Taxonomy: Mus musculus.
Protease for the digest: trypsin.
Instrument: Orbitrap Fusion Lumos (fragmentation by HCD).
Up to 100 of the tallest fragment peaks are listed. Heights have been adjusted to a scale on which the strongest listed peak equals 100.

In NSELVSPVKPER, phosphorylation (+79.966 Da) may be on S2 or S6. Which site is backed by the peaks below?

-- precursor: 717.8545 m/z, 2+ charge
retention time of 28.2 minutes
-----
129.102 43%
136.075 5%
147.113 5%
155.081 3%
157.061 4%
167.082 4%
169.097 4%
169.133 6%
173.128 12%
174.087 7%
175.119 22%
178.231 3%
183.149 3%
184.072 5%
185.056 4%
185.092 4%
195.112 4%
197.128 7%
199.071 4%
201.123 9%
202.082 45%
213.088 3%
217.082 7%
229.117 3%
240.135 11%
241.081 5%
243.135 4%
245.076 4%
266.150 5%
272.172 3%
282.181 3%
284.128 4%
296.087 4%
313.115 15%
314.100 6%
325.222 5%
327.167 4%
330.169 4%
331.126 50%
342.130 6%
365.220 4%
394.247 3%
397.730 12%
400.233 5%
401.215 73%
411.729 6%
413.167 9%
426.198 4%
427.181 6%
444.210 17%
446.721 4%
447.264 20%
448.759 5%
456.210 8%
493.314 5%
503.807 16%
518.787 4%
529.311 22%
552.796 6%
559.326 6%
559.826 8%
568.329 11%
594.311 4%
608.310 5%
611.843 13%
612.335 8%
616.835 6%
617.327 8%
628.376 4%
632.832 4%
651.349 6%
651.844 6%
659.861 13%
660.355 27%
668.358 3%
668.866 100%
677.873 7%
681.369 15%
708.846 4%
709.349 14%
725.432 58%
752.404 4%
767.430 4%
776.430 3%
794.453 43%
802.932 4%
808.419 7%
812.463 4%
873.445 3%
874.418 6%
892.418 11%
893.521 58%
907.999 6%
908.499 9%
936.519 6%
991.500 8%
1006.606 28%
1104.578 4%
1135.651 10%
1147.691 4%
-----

S6, not S2, is consistent with b2+ at 202.082, b3+ at 331.126 and b4+ at 444.210. The answer is S6, corresponding to NSELVS[Phospho]PVKPER.

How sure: very high, 99%
What each peak is:
169.133,int PV-CO
174.087,a2+
175.119,y1+
184.072,b2-H2O+
185.056,b2-NH3+
197.128,int PV
199.071,int SE-H2O
202.082,b2+
217.082,int SE
243.135,int EL
313.115,b3-H2O+
314.100,b3-NH3+
325.222,int PVK
330.169,int SEL
331.126,b3+
397.730,y7-H3PO4++
401.215,y3+
426.198,b4-H2O+
427.181,b4-NH3+
444.210,b4+
446.721,y7++
447.264,y8-H3PO4++
503.807,y9-H3PO4++
529.311,y4+
552.796,y9++
568.329,y10-H3PO4++
608.310,y10-H2O++
611.843,y11-H3PO4++
617.327,y10++
628.376,y5+
668.866,parent-H3PO4++
708.846,parent-H2O++
709.349,parent-NH3++
725.432,y6+
794.453,y7-H3PO4+
808.419,b8-H3PO4+
874.418,y7-H2O+
892.418,y7+
893.521,y8-H3PO4+
936.519,b9-H3PO4+
991.500,y8+
1006.606,y9-H3PO4+
1104.578,y9+
1135.651,y10-H3PO4+